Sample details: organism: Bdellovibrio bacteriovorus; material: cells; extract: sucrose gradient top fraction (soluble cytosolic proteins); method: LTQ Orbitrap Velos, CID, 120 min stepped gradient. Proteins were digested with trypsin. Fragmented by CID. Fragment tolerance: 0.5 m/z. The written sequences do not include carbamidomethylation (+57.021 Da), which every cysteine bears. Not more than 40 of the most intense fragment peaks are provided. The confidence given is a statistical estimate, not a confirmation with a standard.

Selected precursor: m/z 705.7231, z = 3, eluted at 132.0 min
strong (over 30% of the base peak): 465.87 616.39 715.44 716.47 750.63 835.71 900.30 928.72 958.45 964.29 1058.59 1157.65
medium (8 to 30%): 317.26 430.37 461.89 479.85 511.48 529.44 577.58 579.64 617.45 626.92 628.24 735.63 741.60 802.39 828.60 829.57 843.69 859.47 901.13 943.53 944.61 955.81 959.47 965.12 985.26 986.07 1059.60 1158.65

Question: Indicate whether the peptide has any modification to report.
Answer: None.

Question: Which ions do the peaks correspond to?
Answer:
| m/z | ion |
|---|---|
| 317.26 | y3 |
| 430.37 | y4 or b8 2+ |
| 479.85 | b9 2+ |
| 529.44 | b10 2+ |
| 579.64 | y10 2+ |
| 616.39 | y5 |
| 617.45 | y5 isotope |
| 628.24 | b6-H2O |
| 715.44 | y6 |
| 716.47 | y6 isotope |
| 735.63 | y13 2+ |
| 741.60 | b14-H2O 2+ |
| 750.63 | b14 2+ |
| 802.39 | b7 |
| 828.60 | y7 |
| 829.57 | y7 isotope |
| 835.71 | y15 2+ |
| 843.69 | b15 2+ |
| 859.47 | b8 |
| 900.30 | y16 2+ or b16 2+ |
| 928.72 | b17 2+ |
| 943.53 | y8 |
| 944.61 | y8 isotope |
| 958.45 | b9 |
| 959.47 | b9 isotope |
| 964.29 | y17 2+ |
| 985.26 | b18 2+ |
| 1058.59 | y9 |
| 1059.60 | y9 isotope |
| 1157.65 | y10 |
| 1158.65 | y10 isotope |

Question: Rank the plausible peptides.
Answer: STQESLRGVVDDLVWLGLK (confidence 0.99)